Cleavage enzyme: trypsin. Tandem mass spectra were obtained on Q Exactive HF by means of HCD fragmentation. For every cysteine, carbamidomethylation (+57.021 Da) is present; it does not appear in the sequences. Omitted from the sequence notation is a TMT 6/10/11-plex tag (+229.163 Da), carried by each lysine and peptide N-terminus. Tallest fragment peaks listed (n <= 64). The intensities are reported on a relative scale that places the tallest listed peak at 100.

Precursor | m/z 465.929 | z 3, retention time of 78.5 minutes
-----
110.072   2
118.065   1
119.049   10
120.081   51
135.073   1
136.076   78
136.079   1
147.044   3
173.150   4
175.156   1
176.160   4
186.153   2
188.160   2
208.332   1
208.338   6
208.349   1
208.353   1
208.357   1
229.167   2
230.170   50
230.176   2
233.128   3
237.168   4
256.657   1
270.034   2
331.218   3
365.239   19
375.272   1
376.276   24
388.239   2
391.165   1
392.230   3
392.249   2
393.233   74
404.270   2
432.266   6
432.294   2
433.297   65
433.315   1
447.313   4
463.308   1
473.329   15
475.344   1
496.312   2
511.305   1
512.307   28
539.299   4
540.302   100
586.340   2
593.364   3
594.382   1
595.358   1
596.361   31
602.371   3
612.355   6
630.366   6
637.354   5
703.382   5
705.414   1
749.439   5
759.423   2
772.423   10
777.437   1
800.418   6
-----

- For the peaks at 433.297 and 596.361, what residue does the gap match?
  The gap is 163.064, which matches tyrosine (Y), residue mass 163.063.

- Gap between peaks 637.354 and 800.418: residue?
  Between the peaks lies a gap of 163.064, matching tyrosine (Y), for which the residue mass is 163.063.

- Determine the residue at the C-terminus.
  It is lysine (K).

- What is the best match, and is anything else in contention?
  YFPYYGK
Match confidence: 99%

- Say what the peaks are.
  120.08  imm. F
136.08  imm. Y
230.17  cleaved tag
365.24  a1+
376.28  y1+
393.23  b1+
433.30  y2+
512.31  a2+
540.30  b2+
596.36  y3+
637.35  b3+
759.42  y4+
772.42  a4+
800.42  b4+

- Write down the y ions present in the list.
  y1, y2, y3 and y4.